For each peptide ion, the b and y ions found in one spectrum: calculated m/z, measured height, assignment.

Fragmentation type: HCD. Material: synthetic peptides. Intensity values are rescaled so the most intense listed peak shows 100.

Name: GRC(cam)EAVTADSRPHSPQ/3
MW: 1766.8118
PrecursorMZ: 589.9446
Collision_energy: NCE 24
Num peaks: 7
244.129 75 y2
331.161 25 y3
404.707 38 y7²⁺
565.273 12 y5
719.336 38 b13²⁺
762.852 100 b14²⁺
960.420 25 b9

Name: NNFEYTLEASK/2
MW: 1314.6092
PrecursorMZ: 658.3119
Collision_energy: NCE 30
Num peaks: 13
147.113 16 y1
229.093 84 b2
234.145 17 y2
305.182 31 y3
376.162 37 b3
434.225 26 y4
505.204 7 b4
547.309 26 y5
648.356 53 y6
811.420 100 y7
940.462 86 y8
1087.531 71 y9
1201.573 4 y10

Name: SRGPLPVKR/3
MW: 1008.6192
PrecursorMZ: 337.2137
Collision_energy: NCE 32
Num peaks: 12
151.085 2 b3²⁺
175.119 54 y1
199.611 6 b4²⁺
244.140 11 b2
250.171 16 y4²⁺
301.162 100 b3
303.214 27 y2
398.215 7 b4
402.282 42 y3
499.335 90 y4
511.299 31 b5
612.419 3 y5

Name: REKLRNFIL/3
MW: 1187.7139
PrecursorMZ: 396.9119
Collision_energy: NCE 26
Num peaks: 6
132.102 27 y1
245.186 1 y2
342.219 3 b5²⁺
399.241 12 b6²⁺
472.775 100 b7²⁺
529.317 89 b8²⁺

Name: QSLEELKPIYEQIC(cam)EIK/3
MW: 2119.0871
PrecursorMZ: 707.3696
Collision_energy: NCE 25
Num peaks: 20
147.113 33 y1
216.098 50 b2
260.197 33 y2
329.182 25 b3
389.239 17 y3
541.763 17 y8²⁺
549.270 75 y4
646.831 100 y10²⁺
662.354 67 y5
700.351 8 b6
710.879 75 y11²⁺
767.421 58 y12²⁺
790.413 67 y6
831.942 75 y13²⁺
896.464 92 y14²⁺
919.455 67 y7
953.006 75 y15²⁺
996.522 42 y16²⁺
1082.519 50 y8
1292.656 50 y10

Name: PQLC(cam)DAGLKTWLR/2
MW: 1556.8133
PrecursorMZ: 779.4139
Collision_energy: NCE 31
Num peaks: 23
175.119 24 y1
226.119 100 b2
288.203 6 y2
339.203 28 b3
472.787 2 y8²⁺
474.282 8 y3
499.233 8 b4
575.330 21 y4
610.316 8 y10²⁺
614.260 17 b5
666.858 28 y11²⁺
703.425 15 y5
730.888 24 y12²⁺
816.509 5 y6
855.403 4 b8
873.531 26 y7
944.568 40 y8
983.498 3 b9
1059.595 27 y9
1219.625 53 y10
1332.709 59 y11
1383.709 4 b12
1460.768 5 y12

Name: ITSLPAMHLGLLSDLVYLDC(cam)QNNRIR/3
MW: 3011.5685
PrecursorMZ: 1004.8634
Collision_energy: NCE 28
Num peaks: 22
175.119 4 y1
215.139 10 b2
302.171 12 b3
415.255 4 b4
480.743 19 y7²⁺
782.407 9 y12²⁺
851.444 8 b8
883.436 4 y14²⁺
939.978 5 y15²⁺
960.479 9 y7
964.528 6 b9
996.520 6 y16²⁺
1021.550 2 b10
1025.031 43 y17²⁺
1081.573 24 y18²⁺
1134.634 2 b11
1150.102 34 y19²⁺
1215.623 12 y20²⁺
1251.141 10 y21²⁺
1299.668 100 y22²⁺
1351.654 2 y10
1399.726 9 y24²⁺

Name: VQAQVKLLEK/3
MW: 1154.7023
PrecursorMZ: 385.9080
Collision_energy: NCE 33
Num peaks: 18
147.113 100 y1
228.134 36 b2
276.155 51 y2
299.171 19 b3
315.713 4 y5²⁺
365.247 3 y6²⁺
389.239 50 y3
427.230 7 b4
429.276 8 y7²⁺
464.795 33 y8²⁺
502.324 84 y4
526.298 5 b5
528.824 3 y9²⁺
630.419 78 y5
729.487 68 y6
767.477 3 b7
857.545 18 y7
928.583 7 y8

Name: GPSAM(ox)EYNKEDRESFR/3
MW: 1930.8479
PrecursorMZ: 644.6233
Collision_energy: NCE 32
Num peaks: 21
155.081 70 b2
175.119 19 y1
242.114 45 b3
313.151 11 b4
322.187 2 y2
347.685 22 y5²⁺
405.199 36 y6²⁺
409.219 12 y3
460.186 5 b5
469.720 8 y7²⁺
533.767 11 y8²⁺
538.262 6 y4
590.789 25 y9²⁺
672.321 73 y10²⁺
694.363 19 y5
736.842 95 y11²⁺
762.325 2 b13²⁺
809.390 3 y6
810.360 62 y12²⁺
845.878 55 y13²⁺
889.394 100 y14²⁺

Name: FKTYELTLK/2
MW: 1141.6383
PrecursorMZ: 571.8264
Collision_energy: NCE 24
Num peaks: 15
147.113 4 y1
260.197 3 y2
276.171 42 b2
361.245 2 y3
377.218 5 b3
474.329 4 y4
498.292 17 y8²⁺
603.371 4 y5
669.324 1 b5
766.435 16 y6
782.408 2 b6
867.482 100 y7
883.456 2 b7
995.577 2 y8
996.540 4 b8

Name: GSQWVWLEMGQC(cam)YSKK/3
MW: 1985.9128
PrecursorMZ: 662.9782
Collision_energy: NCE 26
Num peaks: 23
145.061 7 b2
147.113 4 y1
273.119 9 b3
362.240 2 y3
435.711 1 y7²⁺
459.199 8 b4
501.231 5 y8²⁺
525.303 2 y4
558.267 6 b5
565.752 7 y9²⁺
622.294 14 y10²⁺
685.334 2 y5
715.334 81 y11²⁺
744.346 1 b6
764.868 57 y12²⁺
857.908 100 y13²⁺
870.414 10 y7
921.937 13 y14²⁺
986.473 1 b8
1001.454 7 y8
1130.497 10 y9
1243.581 7 y10
1429.660 4 y11

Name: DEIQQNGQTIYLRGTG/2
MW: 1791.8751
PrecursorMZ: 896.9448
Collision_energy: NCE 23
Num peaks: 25
234.108 1 y3
245.077 39 b2
358.161 27 b3
390.210 40 y4
486.219 16 b4
503.294 35 y5
614.278 15 b5
654.339 3 y12²⁺
666.357 100 y6
718.368 34 y13²⁺
728.321 12 b6
774.910 13 y14²⁺
779.441 18 y7
785.342 5 b7
808.905 2 b14²⁺
859.429 8 b15²⁺
880.489 27 y8
913.401 6 b8
1008.547 8 y9
1014.449 8 b9
1065.569 30 y10
1127.533 9 b10
1179.612 32 y11
1307.670 22 y12
1435.729 4 y13